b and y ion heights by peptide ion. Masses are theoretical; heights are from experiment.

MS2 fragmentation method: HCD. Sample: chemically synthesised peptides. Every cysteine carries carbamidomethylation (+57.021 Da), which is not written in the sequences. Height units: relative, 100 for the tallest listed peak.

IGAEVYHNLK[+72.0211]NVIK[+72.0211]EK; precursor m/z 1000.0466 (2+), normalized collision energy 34
476.271 ... 100.00 [y3]; 1410.738 ... 48.10 [b12]; 1229.710 ... 42.48 [y9]
1366.769 ... 40.09 [y10]; 589.356 ... 36.16 [y4]; 1523.822 ... 32.42 [b13]
1311.669 ... 32.10 [b11]; 371.193 ... 30.47 [b4]; 997.510 ... 29.05 [b9]
1197.626 ... 28.93 [b10]; 884.426 ... 28.64 [b8]; 656.338 ... 27.08 [b11^2+]
276.155 ... 26.12 [y2]; 770.383 ... 25.95 [b7]; 1529.832 ... 25.29 [y11]
802.467 ... 24.63 [y6]; 147.113 ... 23.32 [y1]; 1002.583 ... 22.03 [y7]
242.150 ... 18.69 [b3]; 1115.667 ... 17.13 [y8]; 683.888 ... 14.98 [y10^2+]
705.872 ... 13.45 [b12^2+]; 171.113 ... 13.43 [b2]; 470.261 ... 12.23 [b5]
599.317 ... 10.90 [b10^2+]; 688.424 ... 10.24 [y5]; 765.420 ... 8.41 [y11^2+]
1723.938 ... 6.51 [b14]; 943.505 ... 6.28 [y15^2+]; 633.324 ... 5.19 [b6]
879.475 ... 5.04 [y13^2+]; 814.954 ... 5.04 [y12^2+]; 914.994 ... 4.53 [y14^2+]
1628.901 ... 3.81 [y12]; 1852.980 ... 2.03 [b15]; 862.473 ... 1.41 [b14^2+]

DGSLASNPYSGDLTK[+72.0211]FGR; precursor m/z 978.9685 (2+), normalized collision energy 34
1312.653 ... 100.00 [y11]; 1052.537 ... 28.37 [y9]; 1513.728 ... 23.62 [y13]
793.457 ... 18.46 [y6]; 965.505 ... 17.71 [y8]; 1426.696 ... 16.37 [y12]
260.088 ... 15.66 [b3]; 1215.600 ... 12.04 [y10]; 379.209 ... 8.69 [y3]
680.373 ... 7.55 [y5]; 232.140 ... 6.94 [y2]; 1584.765 ... 6.74 [y14]
373.172 ... 5.53 [b4]; 579.325 ... 5.32 [y4]; 656.830 ... 4.79 [y11^2+]
175.119 ... 4.73 [y1]; 444.209 ... 4.13 [b5]; 908.484 ... 3.70 [y7]
531.241 ... 2.18 [b6]; 173.056 ... 2.03 [b2]

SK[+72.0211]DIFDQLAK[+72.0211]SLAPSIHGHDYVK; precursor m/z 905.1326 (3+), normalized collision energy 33
403.182 ... 100.00 [b3]; 1152.580 ... 94.48 [y10]; 288.155 ... 48.80 [b2]
1223.617 ... 43.07 [y11]; 1423.733 ... 31.42 [y13]; 147.113 ... 26.34 [y1]
855.411 ... 21.44 [y7]; 718.352 ... 16.10 [y6]; 1336.701 ... 15.49 [y12]
576.793 ... 14.25 [y10^2+]; 516.266 ... 12.19 [b4]; 847.947 ... 10.37 [y15^2+]
873.451 ... 9.39 [b15^2+]; 1694.886 ... 9.18 [y15]; 409.245 ... 9.17 [y3]
1623.849 ... 9.13 [y14]; 1213.621 ... 7.93 [y21^2+]; 1019.504 ... 7.77 [b8]
1156.108 ... 7.71 [y20^2+]; 968.495 ... 7.68 [y8]; 968.518 ... 7.68 [y17^2+]
428.209 ... 7.50 [y7^2+]; 663.335 ... 7.39 [b5]; 1099.566 ... 6.53 [y19^2+]
904.489 ... 6.16 [y16^2+]; 1090.542 ... 6.04 [b9]; 612.312 ... 5.98 [y11^2+]
1055.527 ... 5.55 [y9]; 712.370 ... 5.14 [y13^2+]; 524.271 ... 4.35 [y4]

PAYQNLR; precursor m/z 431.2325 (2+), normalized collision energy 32
693.368 ... 100.00 [y5]; 764.405 ... 95.21 [y6]; 169.097 ... 67.43 [b2]
175.119 ... 37.01 [y1]; 530.305 ... 27.49 [y4]; 402.246 ... 13.04 [y3]
332.160 ... 5.47 [b3]; 460.219 ... 3.45 [b4]; 288.203 ... 2.94 [y2]
574.262 ... 2.39 [b5]; 347.188 ... 0.81 [y5^2+]; 265.656 ... 0.55 [y4^2+]
687.346 ... 0.48 [b6]

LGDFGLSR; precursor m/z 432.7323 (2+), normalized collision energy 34
433.208 ... 100.00 [b4]; 175.119 ... 60.25 [y1]; 579.325 ... 22.13 [y5]
171.113 ... 16.55 [b2]; 432.257 ... 12.55 [y4]; 262.151 ... 7.93 [y2]
286.140 ... 7.90 [b3]; 751.373 ... 6.11 [y7]; 347.680 ... 5.25 [y6^2+]
694.352 ... 4.85 [y6]

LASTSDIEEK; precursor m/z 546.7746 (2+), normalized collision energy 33
908.421 ... 100.00 [y8]; 979.458 ... 45.85 [y9]; 185.128 ... 41.43 [b2]
720.341 ... 30.74 [y6]; 821.389 ... 25.17 [y7]; 518.282 ... 15.59 [y4]
405.198 ... 13.92 [y3]; 276.155 ... 13.12 [y2]; 147.113 ... 11.84 [y1]
633.309 ... 8.83 [y5]; 272.160 ... 6.05 [b3]; 575.267 ... 1.24 [b6]
946.436 ... 1.13 [b9]

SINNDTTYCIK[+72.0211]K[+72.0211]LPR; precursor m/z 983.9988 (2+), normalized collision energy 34
272.172 ... 100.00 [y2]; 585.372 ... 94.34 [y4]; 785.488 ... 70.85 [y5]
385.256 ... 58.06 [y3]; 175.119 ... 52.00 [y1]; 898.572 ... 38.96 [y6]
201.123 ... 26.15 [b2]; 315.166 ... 13.77 [b3]; 544.236 ... 7.05 [b5]
746.332 ... 5.89 [b7]; 429.209 ... 4.08 [b4]